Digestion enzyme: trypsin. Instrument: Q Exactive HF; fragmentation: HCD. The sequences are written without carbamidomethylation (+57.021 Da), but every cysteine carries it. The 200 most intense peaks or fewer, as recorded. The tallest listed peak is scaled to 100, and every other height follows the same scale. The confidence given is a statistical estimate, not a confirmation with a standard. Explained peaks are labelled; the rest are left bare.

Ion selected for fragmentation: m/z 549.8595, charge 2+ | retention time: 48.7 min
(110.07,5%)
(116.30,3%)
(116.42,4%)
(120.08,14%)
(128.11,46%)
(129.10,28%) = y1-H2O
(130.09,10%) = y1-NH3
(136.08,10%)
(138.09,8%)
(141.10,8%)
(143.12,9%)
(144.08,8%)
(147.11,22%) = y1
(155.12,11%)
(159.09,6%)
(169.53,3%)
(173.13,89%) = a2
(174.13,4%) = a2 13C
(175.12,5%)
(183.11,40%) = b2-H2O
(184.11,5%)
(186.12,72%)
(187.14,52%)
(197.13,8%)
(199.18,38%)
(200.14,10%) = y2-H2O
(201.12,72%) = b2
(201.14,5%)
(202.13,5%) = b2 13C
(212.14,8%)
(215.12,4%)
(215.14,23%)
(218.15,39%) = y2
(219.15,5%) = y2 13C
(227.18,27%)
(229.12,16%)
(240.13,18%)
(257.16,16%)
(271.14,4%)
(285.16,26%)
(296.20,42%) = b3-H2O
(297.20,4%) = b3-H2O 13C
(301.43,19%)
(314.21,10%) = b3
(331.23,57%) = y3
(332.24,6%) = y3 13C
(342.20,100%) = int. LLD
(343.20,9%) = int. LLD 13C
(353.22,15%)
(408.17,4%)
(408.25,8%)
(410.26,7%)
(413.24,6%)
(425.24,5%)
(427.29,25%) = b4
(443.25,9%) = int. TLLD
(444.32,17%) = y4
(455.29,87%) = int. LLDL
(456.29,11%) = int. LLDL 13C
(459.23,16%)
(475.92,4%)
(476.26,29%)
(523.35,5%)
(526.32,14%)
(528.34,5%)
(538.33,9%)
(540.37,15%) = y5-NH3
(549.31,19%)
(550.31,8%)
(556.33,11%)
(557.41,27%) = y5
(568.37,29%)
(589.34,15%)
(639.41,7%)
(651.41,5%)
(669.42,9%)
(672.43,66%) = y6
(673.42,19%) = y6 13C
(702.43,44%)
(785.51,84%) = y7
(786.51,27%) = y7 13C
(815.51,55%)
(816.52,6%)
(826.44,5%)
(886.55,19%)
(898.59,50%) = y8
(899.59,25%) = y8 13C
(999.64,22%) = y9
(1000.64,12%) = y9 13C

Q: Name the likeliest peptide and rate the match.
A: VTLLDLIIAK
Chance of being right: 99%

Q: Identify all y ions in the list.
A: y1, y2, y3, y4, y5, y6, y7, y8 and y9.

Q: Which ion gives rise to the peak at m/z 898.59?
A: m/z 898.59 is due to y8, that is, the last 8 residues (LLDLIIAK), charge 1+.

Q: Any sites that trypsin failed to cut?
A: Zero.

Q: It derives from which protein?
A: Ataxin-10 (ATXN10, A0A9L0RX67), residues 244 to 253.